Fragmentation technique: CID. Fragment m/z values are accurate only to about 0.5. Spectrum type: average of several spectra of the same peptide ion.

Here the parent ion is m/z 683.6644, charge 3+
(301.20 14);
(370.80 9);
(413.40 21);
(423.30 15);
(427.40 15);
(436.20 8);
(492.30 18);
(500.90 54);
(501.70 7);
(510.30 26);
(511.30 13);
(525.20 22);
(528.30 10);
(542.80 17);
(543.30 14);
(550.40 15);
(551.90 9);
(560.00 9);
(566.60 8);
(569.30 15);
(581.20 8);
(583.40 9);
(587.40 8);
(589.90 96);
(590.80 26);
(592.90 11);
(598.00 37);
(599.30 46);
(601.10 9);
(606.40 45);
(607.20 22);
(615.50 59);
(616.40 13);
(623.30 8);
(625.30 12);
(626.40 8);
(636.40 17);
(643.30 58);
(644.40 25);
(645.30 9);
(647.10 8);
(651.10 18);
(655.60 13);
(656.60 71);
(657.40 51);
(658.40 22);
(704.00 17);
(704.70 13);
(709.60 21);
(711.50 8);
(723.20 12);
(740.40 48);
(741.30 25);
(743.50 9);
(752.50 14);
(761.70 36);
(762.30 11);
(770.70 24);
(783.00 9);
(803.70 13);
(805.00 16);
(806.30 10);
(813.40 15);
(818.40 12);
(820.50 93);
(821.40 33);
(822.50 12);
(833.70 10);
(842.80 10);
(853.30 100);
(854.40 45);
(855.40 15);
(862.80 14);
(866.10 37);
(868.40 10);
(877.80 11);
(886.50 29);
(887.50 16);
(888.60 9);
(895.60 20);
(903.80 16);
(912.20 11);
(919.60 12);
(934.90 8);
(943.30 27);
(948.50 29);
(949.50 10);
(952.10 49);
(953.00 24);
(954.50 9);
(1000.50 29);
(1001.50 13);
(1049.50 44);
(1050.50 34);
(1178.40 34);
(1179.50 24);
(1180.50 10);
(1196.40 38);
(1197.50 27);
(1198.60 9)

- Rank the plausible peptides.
  YHLNDPIM[+15.9949]TQYFSYLK (confident)

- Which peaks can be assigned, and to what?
  423.30: y3 +YLK
510.30: y4 +S
657.40: y5 +F
820.50: y6 +Y
948.50: y7 +Q
1049.50: y8 +T
525.20: y8++
655.60: y10++ +IM[+15.9949]
704.00: y11++ +P
761.70: y12++ +D
818.40: y13++ +N
301.20: b2 +YH
528.30: b4 +LN
643.30: b5 +D
740.40: b6 +P
370.80: b6++
853.30: b7 +I
427.40: b7++
1000.50: b8 +M[+15.9949]
500.90: b8++
615.50: b10++ +TQ
895.60: b14++
952.10: b15++ +L
647.10: y10-NH3++
625.30: b5-H2O
606.40: b10-H2O++
644.40: b5 iso1
658.40: y5 iso1
741.30: b6 iso1
821.40: y6 iso1
854.40: b7 iso1
949.50: y7 iso1
1001.50: b8 iso1
1050.50: y8 iso1

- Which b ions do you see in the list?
  b2, b4, b5, b6, b7, b8, b10, b14 and b15.